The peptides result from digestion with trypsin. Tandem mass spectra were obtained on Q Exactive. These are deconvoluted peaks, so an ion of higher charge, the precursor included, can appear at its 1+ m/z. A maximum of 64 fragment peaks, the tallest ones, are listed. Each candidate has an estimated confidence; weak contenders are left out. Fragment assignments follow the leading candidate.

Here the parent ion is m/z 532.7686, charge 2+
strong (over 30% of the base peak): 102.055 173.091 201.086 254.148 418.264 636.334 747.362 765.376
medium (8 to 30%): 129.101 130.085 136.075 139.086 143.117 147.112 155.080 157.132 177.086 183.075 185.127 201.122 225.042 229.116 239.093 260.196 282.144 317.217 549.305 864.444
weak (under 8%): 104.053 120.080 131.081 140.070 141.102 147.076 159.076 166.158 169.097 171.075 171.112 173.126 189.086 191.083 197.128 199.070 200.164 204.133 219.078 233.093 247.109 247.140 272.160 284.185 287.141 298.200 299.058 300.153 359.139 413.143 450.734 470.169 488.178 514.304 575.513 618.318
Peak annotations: y1 (147.112), y2 (260.196), y3 (317.217), y4 (418.264), y5 (549.305), y6 (636.334), y7 (765.376), y8 (864.444), b2 (201.086), b3 (300.153), y1-18 (129.101), y1-17 (130.085), y7-18 (747.362), b2-18 (183.075), b3-18 (282.144), a1 (102.055), a2 (173.091), a3 (272.160), internal TG-28 (131.081), internal AV-28 (143.117), internal TG (159.076), internal AV (171.112), internal SM-28 (191.083), internal VE-28 (201.122), internal SM (219.078), internal VE (229.116), internal MT (233.093), immonium M (104.053)
Sequence: EAVESMTGLK - almost certain
Elemental formula: C44H77N11O17S
Calculated mass: 1063.5220 Da
Intensity explained: 72%
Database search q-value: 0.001
Measured neutral mass: 1063.523 Da